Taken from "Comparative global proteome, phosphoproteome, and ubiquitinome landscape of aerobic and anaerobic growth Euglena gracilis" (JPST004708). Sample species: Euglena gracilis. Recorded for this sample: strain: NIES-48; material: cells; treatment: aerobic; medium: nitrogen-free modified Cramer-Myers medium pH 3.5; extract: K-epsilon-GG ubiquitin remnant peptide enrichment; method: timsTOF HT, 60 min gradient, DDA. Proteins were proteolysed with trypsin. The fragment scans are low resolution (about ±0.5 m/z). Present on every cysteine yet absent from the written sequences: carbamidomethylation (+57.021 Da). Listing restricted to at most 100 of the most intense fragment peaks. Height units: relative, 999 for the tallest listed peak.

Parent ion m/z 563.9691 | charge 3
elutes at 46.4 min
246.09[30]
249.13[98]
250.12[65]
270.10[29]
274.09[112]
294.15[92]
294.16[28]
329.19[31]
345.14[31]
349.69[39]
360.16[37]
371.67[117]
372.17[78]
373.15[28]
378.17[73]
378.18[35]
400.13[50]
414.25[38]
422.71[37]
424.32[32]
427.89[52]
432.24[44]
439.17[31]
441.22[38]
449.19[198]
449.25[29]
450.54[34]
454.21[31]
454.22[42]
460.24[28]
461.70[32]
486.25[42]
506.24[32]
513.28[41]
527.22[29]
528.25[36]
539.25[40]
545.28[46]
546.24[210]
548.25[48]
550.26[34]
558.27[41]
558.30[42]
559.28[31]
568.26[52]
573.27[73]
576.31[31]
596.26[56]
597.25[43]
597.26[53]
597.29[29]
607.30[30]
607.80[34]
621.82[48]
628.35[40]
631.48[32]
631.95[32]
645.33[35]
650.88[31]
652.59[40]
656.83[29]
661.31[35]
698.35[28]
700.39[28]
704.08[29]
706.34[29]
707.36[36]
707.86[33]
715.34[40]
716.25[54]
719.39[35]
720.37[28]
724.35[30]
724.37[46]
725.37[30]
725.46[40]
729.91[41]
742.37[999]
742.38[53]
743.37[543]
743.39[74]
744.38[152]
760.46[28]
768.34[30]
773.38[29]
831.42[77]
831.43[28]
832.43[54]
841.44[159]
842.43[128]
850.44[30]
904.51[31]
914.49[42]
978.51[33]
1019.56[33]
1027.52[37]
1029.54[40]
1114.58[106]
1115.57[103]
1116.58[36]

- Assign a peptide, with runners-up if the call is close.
  LYTVVSWVPVHDFK, probability 0.99

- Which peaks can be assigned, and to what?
  249.13 (a2), 274.09 (y4^2+), 294.15 (y2), 360.16 (b3-H2O), 371.67 (y6^2+), 378.17 (b3), 449.19 (a4), 528.25 (y4-H2O), 546.24 (y4), 576.31 (b5), 724.37 (y6-H2O), 742.37 (y6), 841.44 (y7), 1114.58 (y9)